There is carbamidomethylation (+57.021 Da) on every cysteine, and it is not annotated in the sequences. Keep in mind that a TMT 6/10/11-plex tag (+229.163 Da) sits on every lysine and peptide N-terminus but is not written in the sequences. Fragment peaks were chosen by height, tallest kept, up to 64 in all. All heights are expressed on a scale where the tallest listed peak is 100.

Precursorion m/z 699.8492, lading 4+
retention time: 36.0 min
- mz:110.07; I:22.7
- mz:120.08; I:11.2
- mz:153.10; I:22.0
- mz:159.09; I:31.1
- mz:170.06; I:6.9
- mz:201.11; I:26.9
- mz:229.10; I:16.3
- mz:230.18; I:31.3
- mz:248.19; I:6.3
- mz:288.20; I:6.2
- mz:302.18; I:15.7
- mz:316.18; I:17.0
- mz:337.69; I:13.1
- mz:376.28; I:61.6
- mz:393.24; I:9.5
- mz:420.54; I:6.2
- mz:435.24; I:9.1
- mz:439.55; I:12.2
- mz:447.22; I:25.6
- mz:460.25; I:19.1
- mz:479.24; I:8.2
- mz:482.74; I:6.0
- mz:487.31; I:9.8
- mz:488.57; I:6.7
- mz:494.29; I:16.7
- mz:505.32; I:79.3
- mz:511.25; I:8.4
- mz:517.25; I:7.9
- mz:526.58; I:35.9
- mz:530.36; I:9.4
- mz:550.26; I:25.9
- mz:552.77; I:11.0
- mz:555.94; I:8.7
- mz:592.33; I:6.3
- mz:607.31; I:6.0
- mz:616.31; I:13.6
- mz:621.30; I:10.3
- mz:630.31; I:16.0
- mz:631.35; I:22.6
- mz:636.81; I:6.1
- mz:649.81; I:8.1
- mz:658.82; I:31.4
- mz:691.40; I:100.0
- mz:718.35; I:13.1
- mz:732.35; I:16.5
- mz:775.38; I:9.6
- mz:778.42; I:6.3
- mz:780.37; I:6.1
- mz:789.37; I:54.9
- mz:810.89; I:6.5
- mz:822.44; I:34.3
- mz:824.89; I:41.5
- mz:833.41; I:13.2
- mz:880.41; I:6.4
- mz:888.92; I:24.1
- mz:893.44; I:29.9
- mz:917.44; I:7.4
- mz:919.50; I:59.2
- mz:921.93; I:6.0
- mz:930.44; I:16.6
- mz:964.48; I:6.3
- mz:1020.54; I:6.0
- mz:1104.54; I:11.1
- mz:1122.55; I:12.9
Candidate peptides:
1. YTHFDAGTHGFNAQTPMWEK (confidence 0.99)
Modified residues: only the fixed ones | Molecular formula: C122[13C]8H184N30[15N]2O35S | Calculated monoisotopic mass: 2795.3532 Da | Precursor mass error: +5.2 ppm | Explained intensity: 82% | Bonds covered: 19 of 19 | Protein match: UPF0304 protein YfbU (yfbU, Q8XCV1) | Location: 117-136 | Taxon: Escherichia coli
Assignments: 110.07 H immonium, 120.08 F immonium, 159.09 W immonium, 201.11 int(PM-28), 229.10 int(PM), 316.18 b3^2+, 337.69 y3-17^2+, 376.28 y1, 393.24 b1, 420.54 b9^3+, 439.55 b10^3+, 447.22 b5^2+, 460.25 y5^2+, 482.74 b6^2+, 487.31 y2-18, 488.57 b11^3+, 494.29 b2, 505.32 y2, 511.25 b7^2+, 526.58 b12^3+, 550.26 b13^3+, 552.77 b8-18^2+, 621.30 b9-18^2+, 630.31 b9^2+, 631.35 b3, 649.81 b10-18^2+, 658.82 b10^2+, 691.40 y3, 732.35 b11^2+, 778.42 b4, 780.37 b12-18^2+, 789.37 b12^2+, 822.44 y4, 824.89 b13^2+, 880.41 b14-17^2+, 888.92 b14^2+, 893.44 b5, 919.50 y5, 930.44 b15-18^2+, 964.48 b6, 1020.54 y6, 1104.54 b8-18, 1122.55 b8

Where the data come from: The specimen is from Escherichia coli. The digest was prepared with trypsin. Acquisition details: instrument Orbitrap Fusion, fragmentation HCD.